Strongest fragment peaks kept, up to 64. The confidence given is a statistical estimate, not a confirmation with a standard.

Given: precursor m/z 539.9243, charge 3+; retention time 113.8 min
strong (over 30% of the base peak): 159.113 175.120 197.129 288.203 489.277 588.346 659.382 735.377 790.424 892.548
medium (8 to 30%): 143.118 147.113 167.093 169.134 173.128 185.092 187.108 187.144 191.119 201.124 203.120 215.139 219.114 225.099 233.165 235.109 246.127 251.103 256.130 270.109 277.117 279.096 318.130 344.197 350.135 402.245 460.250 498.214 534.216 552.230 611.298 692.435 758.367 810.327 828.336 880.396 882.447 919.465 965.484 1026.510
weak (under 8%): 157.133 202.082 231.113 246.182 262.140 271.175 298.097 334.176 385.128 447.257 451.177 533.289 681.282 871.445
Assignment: TTDYAFEMAVSNIR - confident
PTMs: none | Formula: C70H108N18O24S | Calculated monoisotopic mass: 1616.7505 Da | Intensity explained: 39% | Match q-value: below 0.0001 | From protein: Hydroxyacid-oxoacid transhydrogenase, mitochondrial (Adhfe1, Q4QQW3) | Residues: 42-55 | Species: Rattus norvegicus | Neutral mass: 1616.751 Da | Residues whose order the peaks leave open: T1-D3, Y4-A5
Peak annotations: 489.277 is y4 | 588.346 is y5 | 659.382 is y6 | 288.203 is y2 | 790.424 is y7 | 175.120 is y1 | 402.245 is y3 | 828.336 is b7 | 552.230 is b5 | 318.130 is b3 | 350.135 is internal DYA | 185.092 is b2-H2O | 810.327 is b7-H2O | 534.216 is b5-H2O | 919.465 is y8 | 271.175 is y2-NH3 | 681.282 is b6-H2O

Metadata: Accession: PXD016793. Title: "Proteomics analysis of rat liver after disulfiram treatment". This sample is of Rattus norvegicus origin. Recorded for this sample: strain: Sprague-Dawley; material: liver; treatment: disulfiram; dose: 100 mg/kg body weight; medium: standard diet; time: 12 weeks. The digestion used trypsin. MS instrument: Q Exactive | fragmentation: HCD.